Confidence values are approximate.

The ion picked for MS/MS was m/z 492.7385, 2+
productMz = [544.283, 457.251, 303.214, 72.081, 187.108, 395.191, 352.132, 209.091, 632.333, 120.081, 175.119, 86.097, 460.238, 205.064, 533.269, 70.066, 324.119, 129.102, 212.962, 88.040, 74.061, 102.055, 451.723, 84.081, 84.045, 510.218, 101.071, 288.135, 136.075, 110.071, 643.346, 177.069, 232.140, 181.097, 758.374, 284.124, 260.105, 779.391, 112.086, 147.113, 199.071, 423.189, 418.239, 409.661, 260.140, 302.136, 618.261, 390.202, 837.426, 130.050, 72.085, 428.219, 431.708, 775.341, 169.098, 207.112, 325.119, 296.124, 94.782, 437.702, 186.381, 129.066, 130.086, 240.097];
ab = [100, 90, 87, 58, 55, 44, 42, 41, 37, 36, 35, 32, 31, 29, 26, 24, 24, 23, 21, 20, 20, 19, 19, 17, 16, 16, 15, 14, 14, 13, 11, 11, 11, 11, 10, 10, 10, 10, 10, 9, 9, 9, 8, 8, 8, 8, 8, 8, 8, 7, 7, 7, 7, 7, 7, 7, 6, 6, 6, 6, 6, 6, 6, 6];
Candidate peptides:
  EPDVSPQGR - very strong, 99%
Mods: none | Formula: C40H65N13O16 | Theoretical neutral mass: 983.4672 Da | Share of listed intensity explained: 42% | Backbone bonds with an ion: 7 of 8 | Precursor neutral mass: 983.462 Da
Peak identities: 544.283 [y5], 457.251 [y4], 72.081 [imm(V)], 209.091 [b2-H2O], 175.119 [y1], 70.066 [imm(P)], 324.119 [b3-H2O], 88.040 [imm(D)], 102.055 [a1], 84.045 [imm(E-H2O)], 510.218 [b5-H2O], 101.071 [imm(Q)], 643.346 [y6], 232.140 [y2], 758.374 [y7], 284.124 [internal DVS-H2O], 112.086 [imm(R-NH3)], 423.189 [b4-H2O], 302.136 [internal DVS], 837.426 [y8-H2O], 428.219 [y8++]
Looks chimeric with: M[+15.9949]GFVDDKR/2 at m/z 492.23, with 205.064 [b2], 303.214 [y2], 352.132 [b3], 418.239 [y3], 533.269 [y4], 632.333 [y5]

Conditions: Species: Bos taurus. The sample: strain: German Holstein; material: kidney cortex and medulla; medium: total mixed ration, 15% crude protein. The protease here was trypsin. The measurements were made on Q Exactive HF.